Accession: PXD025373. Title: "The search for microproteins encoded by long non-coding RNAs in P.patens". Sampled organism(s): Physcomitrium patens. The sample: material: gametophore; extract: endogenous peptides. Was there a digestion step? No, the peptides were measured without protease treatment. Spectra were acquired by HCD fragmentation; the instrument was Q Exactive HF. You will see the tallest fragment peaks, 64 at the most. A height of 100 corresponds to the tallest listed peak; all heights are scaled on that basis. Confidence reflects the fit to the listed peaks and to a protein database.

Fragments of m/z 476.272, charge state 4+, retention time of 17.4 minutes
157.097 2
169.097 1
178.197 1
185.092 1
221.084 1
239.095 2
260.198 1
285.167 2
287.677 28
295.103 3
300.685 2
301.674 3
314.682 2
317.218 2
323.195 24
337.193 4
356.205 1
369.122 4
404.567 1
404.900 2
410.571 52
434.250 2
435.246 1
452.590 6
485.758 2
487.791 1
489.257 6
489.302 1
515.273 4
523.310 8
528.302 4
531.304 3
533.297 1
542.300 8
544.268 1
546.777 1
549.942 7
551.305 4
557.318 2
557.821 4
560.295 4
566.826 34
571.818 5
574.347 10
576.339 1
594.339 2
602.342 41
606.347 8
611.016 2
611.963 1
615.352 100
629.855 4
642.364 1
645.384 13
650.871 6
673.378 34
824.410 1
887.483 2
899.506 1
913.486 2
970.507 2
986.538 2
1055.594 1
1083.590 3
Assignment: AGRFGLAPSANRKSTAGLK [high, 99%]
Modified residues: none
Chemical formula: C82H140N28O24
Monoisotopic mass: 1901.0595 Da
Matched intensity: 70%
Bond coverage: 12 of 18
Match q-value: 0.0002
Order not fixed by the main ion series: G2-R3, F4-G5, N11-K13, T15-A16, L18-K19
Ions assigned:
PS-CO internal: 157.097
AP internal: 169.097
PS internal: 185.092
y(2): 260.198
b(3): 285.167
b(6)^2+: 301.674
y(3): 317.218
b(7)^2+: 337.193
y(12)^3+: 410.571
y(13)^3+: 434.250
y(9)^2+: 487.791
b(5): 489.257
y(5): 489.302
y(10)^2+: 523.310
y(11)-H2O^2+: 557.821
y(11)^2+: 566.826
a(6): 574.347
y(6): 576.339
b(6): 602.342
y(12)-H2O^2+: 606.347
y(18)^3+: 611.016
y(12)^2+: 615.352
y(13)-NH3^2+: 642.364
a(7): 645.384
y(13)^2+: 650.871
b(7): 673.378